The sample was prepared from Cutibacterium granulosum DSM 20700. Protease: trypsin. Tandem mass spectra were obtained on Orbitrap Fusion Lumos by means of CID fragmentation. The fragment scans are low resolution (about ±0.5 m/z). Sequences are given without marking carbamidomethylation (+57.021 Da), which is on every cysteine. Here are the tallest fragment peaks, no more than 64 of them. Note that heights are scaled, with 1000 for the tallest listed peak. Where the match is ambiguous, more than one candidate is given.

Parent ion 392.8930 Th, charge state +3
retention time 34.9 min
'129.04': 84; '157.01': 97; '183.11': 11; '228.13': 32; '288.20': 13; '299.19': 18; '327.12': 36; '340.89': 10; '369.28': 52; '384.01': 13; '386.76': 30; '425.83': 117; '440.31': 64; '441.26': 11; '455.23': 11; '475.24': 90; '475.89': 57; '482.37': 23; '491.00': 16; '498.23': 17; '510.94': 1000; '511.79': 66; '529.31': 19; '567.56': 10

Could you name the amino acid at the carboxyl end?
Arginine (R).

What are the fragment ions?
y6(2+) = 369.28 | y7(2+) = 425.83 | y8(2+) = 475.24 | y9(2+) = 510.94 | b2 = 157.01 | b4 = 327.12 | b5 = 440.31 | a2 = 129.04 | b5 M+1 = 441.26

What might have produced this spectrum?
GVAVLAHPWAR
Confidence: very strong

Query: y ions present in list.
y6, y7, y8 and y9.

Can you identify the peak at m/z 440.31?
Peak at m/z 440.31, assigned b5: the first 5 residues (GVAVL), charge 1+.

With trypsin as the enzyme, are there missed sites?
Missed cleavages: none.